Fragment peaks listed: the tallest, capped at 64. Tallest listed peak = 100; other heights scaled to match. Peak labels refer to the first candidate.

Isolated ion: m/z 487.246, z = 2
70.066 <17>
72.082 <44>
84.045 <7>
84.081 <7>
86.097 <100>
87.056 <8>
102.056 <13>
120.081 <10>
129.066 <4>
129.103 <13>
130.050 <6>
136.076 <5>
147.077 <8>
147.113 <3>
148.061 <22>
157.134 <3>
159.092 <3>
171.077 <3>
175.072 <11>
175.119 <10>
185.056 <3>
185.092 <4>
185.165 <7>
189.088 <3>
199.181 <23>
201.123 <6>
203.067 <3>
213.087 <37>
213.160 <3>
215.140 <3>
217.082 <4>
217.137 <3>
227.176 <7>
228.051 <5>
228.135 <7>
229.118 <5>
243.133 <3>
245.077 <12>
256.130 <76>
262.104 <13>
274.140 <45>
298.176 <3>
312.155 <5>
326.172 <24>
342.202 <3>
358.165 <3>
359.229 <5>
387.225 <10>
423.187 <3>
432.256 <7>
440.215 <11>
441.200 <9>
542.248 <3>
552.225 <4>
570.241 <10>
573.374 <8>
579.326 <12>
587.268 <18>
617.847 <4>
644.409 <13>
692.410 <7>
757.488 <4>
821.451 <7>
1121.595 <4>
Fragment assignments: 148.061 y1+, 262.104 y2+, 587.268 y5+, 175.072 b2+, 274.140 b3+, 387.225 b4+, 130.050 y1-H2O+, 245.077 y2-NH3+, 358.165 y3-NH3+, 570.241 y5-NH3+, 256.130 b3-H2O+, 147.077 a2+, 359.229 a4+, 185.092 internal PD-CO, 185.165 internal VI-CO, 201.123 internal DL-CO, 213.087 internal PD, 213.160 internal VI, 228.135 internal LN, 229.118 internal DL, 326.172 internal IPD, 440.215 internal PDLN, 70.066 imm P, 72.082 imm V, 84.045 imm E-H2O, 86.097 imm L/I, 87.056 imm N, 102.056 imm E
Best hit: SSVIPDLNE - 0.98
Formula: C41H68N10O17
Calculated monoisotopic mass: 972.4764 Da
Intensity explained: 71%
Protein: Biotin carboxylase (SMACR_09567, A0A8S8ZG96)
Measured neutral mass: 972.477 Da
Order taken from the database: P5-L7

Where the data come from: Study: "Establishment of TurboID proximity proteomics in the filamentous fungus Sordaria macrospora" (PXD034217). The specimen is from Sordaria macrospora. Conditions of this sample: material: mycelium; medium: Sordaria Westergaard's medium with 50 nM biotin and 40 mg/L arginine; time: 4 days growth; treatment: biotin boost 10 µM, 30 min; extract: biotin affinity purification (Strep-Tactin). Enzyme used for proteolysis: trypsin. These spectra were measured on Q Exactive HF. Multiply charged fragments may be listed at their singly charged m/z, since the data were charge-deconvoluted.